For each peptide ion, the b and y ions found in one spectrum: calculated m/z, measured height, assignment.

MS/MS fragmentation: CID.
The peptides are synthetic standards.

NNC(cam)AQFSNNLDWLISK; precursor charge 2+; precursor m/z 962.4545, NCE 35
- Mz 347.229 Int 21 "y3"
- Mz 389.124 Int 11 "b3"
- Mz 460.161 Int 32 "b4"
- Mz 460.313 Int 32 "y4"
- Mz 588.219 Int 21 "b5"
- Mz 595.314 Int 1 "y10^2"
- Mz 646.392 Int 49 "y5"
- Mz 735.288 Int 16 "b6"
- Mz 761.419 Int 33 "y6"
- Mz 768.396 Int 3 "y13^2"
- Mz 822.320 Int 11 "b7"
- Mz 848.412 Int 49 "y14^2"
- Mz 874.503 Int 14 "y7"
- Mz 905.433 Int 18 "y15^2"
- Mz 936.363 Int 23 "b8"
- Mz 988.546 Int 26 "y8"
- Mz 1050.406 Int 10 "b9"
- Mz 1102.589 Int 36 "y9"
- Mz 1163.490 Int 19 "b10"
- Mz 1189.621 Int 91 "y10"
- Mz 1278.517 Int 35 "b11"
- Mz 1336.690 Int 100 "y11"
- Mz 1464.596 Int 52 "b12"
- Mz 1464.748 Int 52 "y12"
- Mz 1535.785 Int 30 "y13"
- Mz 1577.680 Int 22 "b13"
- Mz 1690.764 Int 46 "b14"
- Mz 1695.816 Int 4 "y14"
- Mz 1777.796 Int 5 "b15"

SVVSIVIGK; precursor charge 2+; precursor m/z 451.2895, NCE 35
- Mz 147.113 Int 1 "y1"
- Mz 187.108 Int 32 "b2"
- Mz 204.134 Int 4 "y2"
- Mz 208.647 Int 1 "y4^2"
- Mz 265.189 Int 1 "y5^2"
- Mz 286.176 Int 9 "b3"
- Mz 317.218 Int 5 "y3"
- Mz 358.239 Int 12 "y7^2"
- Mz 373.208 Int 2 "b4"
- Mz 407.773 Int 1 "y8^2"
- Mz 416.287 Int 6 "y4"
- Mz 486.292 Int 1 "b5"
- Mz 529.371 Int 5 "y5"
- Mz 585.361 Int 3 "b6"
- Mz 616.403 Int 29 "y6"
- Mz 698.445 Int 3 "b7"
- Mz 715.471 Int 100 "y7"
- Mz 755.466 Int 1 "b8"
- Mz 814.540 Int 1 "y8"

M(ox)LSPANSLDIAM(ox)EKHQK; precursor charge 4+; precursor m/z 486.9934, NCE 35
- Mz 147.113 Int 3 "y1"
- Mz 180.780 Int 1 "y4^3"
- Mz 261.127 Int 6 "b2"
- Mz 275.171 Int 4 "y2"
- Mz 296.485 Int 3 "y7^3"
- Mz 334.180 Int 2 "y8^3"
- Mz 348.159 Int 4 "b3"
- Mz 372.522 Int 5 "y9^3"
- Mz 410.217 Int 18 "y10^3"
- Mz 412.230 Int 6 "y3"
- Mz 439.227 Int 12 "y11^3"
- Mz 444.224 Int 26 "y7^2"
- Mz 445.212 Int 9 "b4"
- Mz 477.242 Int 46 "y12^3"
- Mz 500.766 Int 10 "y8^2"
- Mz 500.921 Int 10 "y13^3"
- Mz 516.249 Int 16 "b5"
- Mz 533.272 Int 13 "y14^3"
- Mz 540.325 Int 3 "y4"
- Mz 557.601 Int 36 "b15^3"
- Mz 558.279 Int 100 "y9^2"
- Mz 562.282 Int 11 "y15^3"
- Mz 600.287 Int 6 "b16^3"
- Mz 614.821 Int 46 "y10^2"
- Mz 630.292 Int 23 "b6"
- Mz 658.337 Int 24 "y11^2"
- Mz 669.368 Int 2 "y5"
- Mz 715.359 Int 7 "y12^2"
- Mz 717.324 Int 11 "b7"
- Mz 750.877 Int 1 "y13^2"
- Mz 767.368 Int 1 "b14^2"
- Mz 799.404 Int 1 "y14^2"
- Mz 816.403 Int 2 "y6"
- Mz 830.408 Int 1 "b8"
- Mz 887.440 Int 1 "y7"
- Mz 899.462 Int 1 "y16^2"
- Mz 945.435 Int 1 "b9"

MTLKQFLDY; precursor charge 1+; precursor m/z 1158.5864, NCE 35
- Mz 346.180 Int 1 "b3"
- Mz 410.192 Int 1 "y3"
- Mz 474.274 Int 7 "b4"
- Mz 557.261 Int 1 "y4"
- Mz 602.333 Int 29 "b5"
- Mz 685.319 Int 6 "y5"
- Mz 749.401 Int 29 "b6"
- Mz 813.414 Int 19 "y6"
- Mz 862.486 Int 73 "b7"
- Mz 926.498 Int 14 "y7"
- Mz 977.512 Int 100 "b8"
- Mz 1027.546 Int 2 "y8"

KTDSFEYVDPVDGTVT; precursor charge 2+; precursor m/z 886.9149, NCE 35
- Mz 320.182 Int 1 "y3"
- Mz 345.177 Int 1 "b3"
- Mz 377.203 Int 1 "y4"
- Mz 432.209 Int 1 "b4"
- Mz 492.230 Int 4 "y5"
- Mz 543.243 Int 1 "b9^2"
- Mz 579.277 Int 5 "b5"
- Mz 591.298 Int 1 "y6"
- Mz 591.769 Int 1 "b10^2"
- Mz 641.304 Int 1 "b11^2"
- Mz 688.351 Int 40 "y7"
- Mz 698.817 Int 3 "b12^2"
- Mz 708.320 Int 25 "b6"
- Mz 727.328 Int 2 "b13^2"
- Mz 777.852 Int 44 "b14^2"
- Mz 803.378 Int 55 "y8"
- Mz 827.386 Int 76 "b15^2"
- Mz 871.383 Int 14 "b7"
- Mz 902.447 Int 5 "y9"
- Mz 970.452 Int 100 "b8"
- Mz 1065.510 Int 18 "y10"
- Mz 1085.479 Int 62 "b9"
- Mz 1182.531 Int 1 "b10"
- Mz 1194.552 Int 5 "y11"
- Mz 1281.600 Int 22 "b11"
- Mz 1341.621 Int 1 "y12"
- Mz 1396.627 Int 10 "b12"
- Mz 1428.653 Int 1 "y13"
- Mz 1453.648 Int 3 "b13"
- Mz 1543.680 Int 1 "y14"
- Mz 1554.696 Int 8 "b14"
- Mz 1644.728 Int 1 "y15"
- Mz 1653.764 Int 1 "b15"